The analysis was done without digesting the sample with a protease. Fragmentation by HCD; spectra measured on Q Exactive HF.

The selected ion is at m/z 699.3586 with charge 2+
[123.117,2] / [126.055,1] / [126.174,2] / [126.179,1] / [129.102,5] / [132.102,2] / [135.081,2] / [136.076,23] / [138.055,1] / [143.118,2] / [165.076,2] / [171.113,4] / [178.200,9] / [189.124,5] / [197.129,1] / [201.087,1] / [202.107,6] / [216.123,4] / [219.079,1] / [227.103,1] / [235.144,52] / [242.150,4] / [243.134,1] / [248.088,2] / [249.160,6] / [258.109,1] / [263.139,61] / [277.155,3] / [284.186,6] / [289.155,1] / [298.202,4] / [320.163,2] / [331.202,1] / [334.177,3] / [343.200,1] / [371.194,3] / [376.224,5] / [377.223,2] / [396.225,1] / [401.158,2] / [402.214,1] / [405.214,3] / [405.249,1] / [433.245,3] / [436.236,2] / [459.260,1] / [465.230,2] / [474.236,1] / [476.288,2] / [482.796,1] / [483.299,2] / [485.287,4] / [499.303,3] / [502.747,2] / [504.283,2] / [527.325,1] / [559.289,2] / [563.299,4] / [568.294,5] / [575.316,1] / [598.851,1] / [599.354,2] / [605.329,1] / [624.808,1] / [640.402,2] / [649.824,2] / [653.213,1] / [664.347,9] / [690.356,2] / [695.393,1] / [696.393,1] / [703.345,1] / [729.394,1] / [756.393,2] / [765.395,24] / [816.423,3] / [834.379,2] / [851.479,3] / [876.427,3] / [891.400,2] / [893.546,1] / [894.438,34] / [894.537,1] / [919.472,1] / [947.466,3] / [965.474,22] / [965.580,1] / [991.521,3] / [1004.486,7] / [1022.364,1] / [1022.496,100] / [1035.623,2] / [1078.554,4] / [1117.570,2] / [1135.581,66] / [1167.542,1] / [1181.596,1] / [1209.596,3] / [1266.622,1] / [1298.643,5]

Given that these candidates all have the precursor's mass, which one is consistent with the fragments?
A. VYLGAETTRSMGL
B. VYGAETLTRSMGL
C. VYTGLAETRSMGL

VYLGAETTRSMGL, choice A.

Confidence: confident
Assignments: 132.10 y1, 189.12 y2, 320.16 y3, 563.30 y5, 664.35 y6, 765.40 y7, 894.44 y8, 965.47 y9, 1022.50 y10, 1135.58 y11, 568.29 y11++, 1298.64 y12, 649.82 y12++, 263.14 b2, 376.22 b3, 433.25 b4, 504.28 b5, 991.52 b9, 1078.55 b10, 1209.60 b11, 1266.62 b12, 171.11 y2-H2O, 876.43 y8-H2O, 947.47 y9-H2O, 474.24 y9-H2O++, 1004.49 y10-H2O, 502.75 y10-H2O++, 1117.57 y11-H2O, 559.29 y11-H2O++, 624.81 b12-H2O++, 235.14 a2, 405.25 a4, 476.29 a5, 1181.60 a11, 690.36 p-H2O++, 201.09 int(AE), 219.08 int(SM), 242.15 int(LGA), 249.16 int(YL-CO), 258.11 int(GAE), 277.16 int(YL), 334.18 int(YLG), 371.19 int(LGAE), 405.21 int(YLGA), 136.08 imm. Y